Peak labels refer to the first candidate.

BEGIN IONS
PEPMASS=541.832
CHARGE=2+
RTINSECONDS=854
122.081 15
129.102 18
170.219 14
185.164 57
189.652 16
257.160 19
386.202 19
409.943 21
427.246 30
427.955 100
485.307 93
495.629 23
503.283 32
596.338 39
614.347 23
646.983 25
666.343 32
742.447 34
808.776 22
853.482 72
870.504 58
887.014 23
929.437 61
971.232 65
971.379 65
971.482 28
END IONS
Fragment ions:
  129.102 y1-18
  185.164 a2
  257.160 y2-18
  386.202 internal QKE
  427.246 y7-17^2+
  485.307 y4
  596.338 y5-18
  614.347 y5
  742.447 y6
  853.482 y7-17
  870.504 y7
Likeliest peptide: LVQKEPIQK (confidence 99%)
PTMs: none
Calculated monoisotopic mass: 1081.6495 Da
Explained intensity: 46%
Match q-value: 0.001
Source protein: Uncharacterized protein (SS50377_14334, V6LNF1)
Residues: 277-285
Species: Spironucleus salmonicida
Precursor neutral mass: 1081.649 Da
Order taken from the database: L1-V2, P6-K9

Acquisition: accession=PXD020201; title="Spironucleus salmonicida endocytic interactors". The sample was prepared from Spironucleus salmonicida. The study looks at the endocytic system of Giardia lamblia and related metamonads, including clathrin heavy chain (CHC) and light chain across lineages. For Spironucleus salmonicida, HA-tagged CHC interactors were identified by native (non-cross-linked) co-immunoprecipitation, with co-IPs from non-transgenic wild-type parasites as controls. The sample: extract: native anti-HA co-immunoprecipitation eluate. Proteins were subjected to digestion with trypsin. Tandem mass spectra were obtained on Orbitrap Fusion Lumos.